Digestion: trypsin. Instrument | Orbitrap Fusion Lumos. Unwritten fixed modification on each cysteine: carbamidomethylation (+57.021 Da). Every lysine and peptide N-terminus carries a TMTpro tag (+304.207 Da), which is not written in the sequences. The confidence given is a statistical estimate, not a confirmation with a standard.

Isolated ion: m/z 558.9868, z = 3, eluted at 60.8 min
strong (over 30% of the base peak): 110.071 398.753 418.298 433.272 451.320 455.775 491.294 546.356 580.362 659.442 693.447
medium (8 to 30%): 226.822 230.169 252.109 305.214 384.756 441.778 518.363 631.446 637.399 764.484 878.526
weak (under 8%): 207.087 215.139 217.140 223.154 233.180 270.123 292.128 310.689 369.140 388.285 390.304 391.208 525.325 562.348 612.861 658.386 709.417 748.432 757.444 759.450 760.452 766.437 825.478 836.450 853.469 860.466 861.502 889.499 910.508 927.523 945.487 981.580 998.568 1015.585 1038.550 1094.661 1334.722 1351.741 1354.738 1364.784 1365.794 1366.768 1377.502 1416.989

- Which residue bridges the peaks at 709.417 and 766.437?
  Gap of 57.020 observed, consistent with residue mass 57.021 for glycine (G).

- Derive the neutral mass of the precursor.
  1673.939 Da, from (m/z − 1.00728) × 3.

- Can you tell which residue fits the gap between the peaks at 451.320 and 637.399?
  The gap is 186.079, which matches tryptophan (W), residue mass 186.079.

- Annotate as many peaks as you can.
  305.214: intact tag, 310.689: y2-NH3 2+, 390.304: a1, 418.298: b1, 451.320: y1, 637.399: y2, 709.417: b3, 748.432: b4-H2O, 766.437: b4, 825.478: a5, 836.450: b5-NH3, 853.469: b5, 1038.550: b7

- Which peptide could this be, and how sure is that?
  IYQGSGQWK
Match probability: 90%
Also possible: IQYGSGQWK (prob. 5%)
The order of two neighbouring residues is in doubt.

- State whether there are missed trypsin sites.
  No, none.

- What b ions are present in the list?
  b1, b3, b4, b5 and b7.

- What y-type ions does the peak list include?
  y1 and y2.

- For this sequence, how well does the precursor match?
  The calculated m/z comes out at 558.9868, for an error of 0.0 ppm.